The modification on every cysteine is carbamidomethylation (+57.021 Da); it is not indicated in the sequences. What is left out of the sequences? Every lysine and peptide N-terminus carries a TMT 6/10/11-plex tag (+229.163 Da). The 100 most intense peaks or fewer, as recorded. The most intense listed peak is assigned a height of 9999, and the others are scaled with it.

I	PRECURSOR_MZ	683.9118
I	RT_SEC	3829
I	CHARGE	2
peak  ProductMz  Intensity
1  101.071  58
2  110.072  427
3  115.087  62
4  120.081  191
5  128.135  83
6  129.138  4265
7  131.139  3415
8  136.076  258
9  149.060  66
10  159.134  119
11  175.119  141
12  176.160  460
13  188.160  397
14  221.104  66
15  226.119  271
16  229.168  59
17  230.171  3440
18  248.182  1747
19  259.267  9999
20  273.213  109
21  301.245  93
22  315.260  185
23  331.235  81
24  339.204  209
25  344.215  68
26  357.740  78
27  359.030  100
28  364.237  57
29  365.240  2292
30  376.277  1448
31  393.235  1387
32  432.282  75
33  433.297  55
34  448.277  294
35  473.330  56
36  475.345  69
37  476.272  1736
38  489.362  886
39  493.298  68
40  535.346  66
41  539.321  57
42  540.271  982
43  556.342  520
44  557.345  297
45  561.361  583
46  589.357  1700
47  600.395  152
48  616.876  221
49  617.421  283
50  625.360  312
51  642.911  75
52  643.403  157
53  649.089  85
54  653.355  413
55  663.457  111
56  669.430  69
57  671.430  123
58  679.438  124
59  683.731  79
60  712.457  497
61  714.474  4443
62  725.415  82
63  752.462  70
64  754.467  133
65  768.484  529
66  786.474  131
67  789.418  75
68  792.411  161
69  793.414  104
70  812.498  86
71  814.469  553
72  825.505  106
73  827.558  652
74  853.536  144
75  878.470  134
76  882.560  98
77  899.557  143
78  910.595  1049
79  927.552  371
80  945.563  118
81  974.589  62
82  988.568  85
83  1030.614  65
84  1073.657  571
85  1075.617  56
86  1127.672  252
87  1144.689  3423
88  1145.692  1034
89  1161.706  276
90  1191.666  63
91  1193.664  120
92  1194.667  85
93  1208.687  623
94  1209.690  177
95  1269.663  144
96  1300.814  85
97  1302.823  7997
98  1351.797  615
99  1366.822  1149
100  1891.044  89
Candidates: {"YM[+15.9949]LPQLK": 0.99}
PTMs: oxidation on M2; Share of listed intensity explained: 47%; Bond coverage: 6 of 6; From protein: Lichenan-specific phosphotransferase enzyme IIB component (licB, P46318); Location: 59-65; Observed mass: 1365.809 Da
Peak identities:
- y1, 376.277
- y2, 489.362
- y3, 617.421
- y4, 714.474
- y4++, 357.740
- y5, 827.558
- y6, 974.589
- b1, 393.235
- b2, 540.271
- b3, 653.355
- b5, 878.470
- y3-NH3, 600.395
- y6-CH4SO, 910.595
- b2-CH4SO, 476.272
- b3-CH4SO, 589.357
- b5-CH4SO, 814.469
- b6-CH4SO, 927.552
- a1, 365.240
- a3, 625.360
- prec, 1366.822
- int. LPQ, 339.204
- imm. Q, 101.071
- imm. Y, 136.076
- cleaved tag, 230.171
- reporter ion, 128.135
- reporter ion, 129.138
- reporter ion, 131.139

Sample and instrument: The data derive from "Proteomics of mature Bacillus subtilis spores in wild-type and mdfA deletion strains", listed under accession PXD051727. The sample comes from Bacillus subtilis PY79. Conditions of this sample: strain: PY79; material: mature spores; extract: high pH reversed-phase peptide fraction; fraction: 7. Cleaved with trypsin. Measurements were performed with Orbitrap Fusion as the instrument.